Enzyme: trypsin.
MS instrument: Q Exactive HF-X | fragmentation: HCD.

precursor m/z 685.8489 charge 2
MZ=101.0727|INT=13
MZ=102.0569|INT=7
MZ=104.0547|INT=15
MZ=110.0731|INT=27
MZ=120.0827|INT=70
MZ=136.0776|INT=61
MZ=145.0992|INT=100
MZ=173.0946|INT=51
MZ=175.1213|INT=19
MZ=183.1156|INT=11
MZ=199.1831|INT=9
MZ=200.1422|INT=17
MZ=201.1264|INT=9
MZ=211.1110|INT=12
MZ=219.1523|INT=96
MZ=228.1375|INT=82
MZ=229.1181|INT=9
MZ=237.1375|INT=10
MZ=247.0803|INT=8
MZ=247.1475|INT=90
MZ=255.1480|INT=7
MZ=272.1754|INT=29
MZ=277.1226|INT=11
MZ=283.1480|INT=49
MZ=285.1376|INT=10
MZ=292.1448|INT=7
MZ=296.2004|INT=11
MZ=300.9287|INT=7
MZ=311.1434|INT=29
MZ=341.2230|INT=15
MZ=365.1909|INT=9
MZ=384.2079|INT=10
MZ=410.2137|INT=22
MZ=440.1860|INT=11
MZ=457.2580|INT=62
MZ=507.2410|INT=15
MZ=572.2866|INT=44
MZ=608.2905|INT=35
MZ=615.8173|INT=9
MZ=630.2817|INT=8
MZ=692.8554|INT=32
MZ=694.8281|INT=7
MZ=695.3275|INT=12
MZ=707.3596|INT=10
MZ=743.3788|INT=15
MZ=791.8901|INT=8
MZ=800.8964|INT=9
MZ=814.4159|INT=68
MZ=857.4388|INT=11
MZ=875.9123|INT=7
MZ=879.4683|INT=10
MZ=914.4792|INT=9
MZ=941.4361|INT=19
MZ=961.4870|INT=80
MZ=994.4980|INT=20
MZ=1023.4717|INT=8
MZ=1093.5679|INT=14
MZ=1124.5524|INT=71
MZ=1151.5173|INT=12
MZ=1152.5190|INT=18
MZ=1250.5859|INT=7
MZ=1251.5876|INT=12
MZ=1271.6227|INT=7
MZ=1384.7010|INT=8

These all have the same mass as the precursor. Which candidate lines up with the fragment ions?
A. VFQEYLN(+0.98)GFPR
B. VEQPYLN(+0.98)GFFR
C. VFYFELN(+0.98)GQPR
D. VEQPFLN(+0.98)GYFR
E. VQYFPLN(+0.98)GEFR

The peptide is VFYFELN(+0.98)GQPR (C).

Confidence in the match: confident
Annotated peaks:
a2 219.1523
b2 247.1475
y8 961.4870
y9 1124.5524
immonium F 120.0827
y7 814.4159
y4 457.2580
immonium Y 136.0776
int. FY-CO 283.1480
y5 572.2866
y2 272.1754
int. FY 311.1434
b3 410.2137
y1 175.1213
immonium Q 101.0727
int. YFE 440.1860
int. FE 277.1226
immonium E 102.0569
y2-NH3 255.1480
y10 1271.6227